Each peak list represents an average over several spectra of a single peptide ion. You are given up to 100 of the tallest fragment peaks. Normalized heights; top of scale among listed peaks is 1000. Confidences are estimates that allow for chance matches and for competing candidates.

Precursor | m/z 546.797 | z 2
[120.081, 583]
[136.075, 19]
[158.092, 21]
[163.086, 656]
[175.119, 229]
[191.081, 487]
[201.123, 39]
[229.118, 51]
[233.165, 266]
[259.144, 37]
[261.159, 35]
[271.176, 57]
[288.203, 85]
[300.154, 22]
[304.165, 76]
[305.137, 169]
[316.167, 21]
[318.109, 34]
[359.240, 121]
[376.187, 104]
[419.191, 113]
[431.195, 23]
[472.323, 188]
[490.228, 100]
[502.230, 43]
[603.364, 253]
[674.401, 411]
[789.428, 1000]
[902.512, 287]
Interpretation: (carb)-FIDAMLAIR [0.99]
Calculated monoisotopic mass: 1091.5798 Da | Explained intensity: 88% | Bonds covered: 8 of 8 | Source protein: Glycine dehydrogenase (decarboxylating) (gcvP, P33195) | Protein's organism: Escherichia coli | Residues the ladder does not order: none
Peaks accounted for:
| m/z | ion |
|---|---|
| 789.428 | y7 |
| 163.086 | a1 |
| 120.081 | immonium F |
| 191.081 | b1 |
| 674.401 | y6 |
| 902.512 | y8 |
| 603.364 | y5 |
| 175.119 | y1 |
| 472.323 | y4 |
| 359.240 | y3 |
| 419.191 | b3 |
| 490.228 | b4 |
| 288.203 | y2 |
| 304.165 | b2 |
| 271.176 | y2-NH3 |
| 229.118 | int(ID) |
| 201.123 | int(ID-CO) |
| 318.109 | int(DAM) |
| 431.195 | int(IDAM) |
| 300.154 | int(IDA) |
| 158.092 | y1-NH3 |
| 316.167 | int(AML) |

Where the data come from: Sample source (organism): Escherichia coli. Ion dissociation was performed by HCD.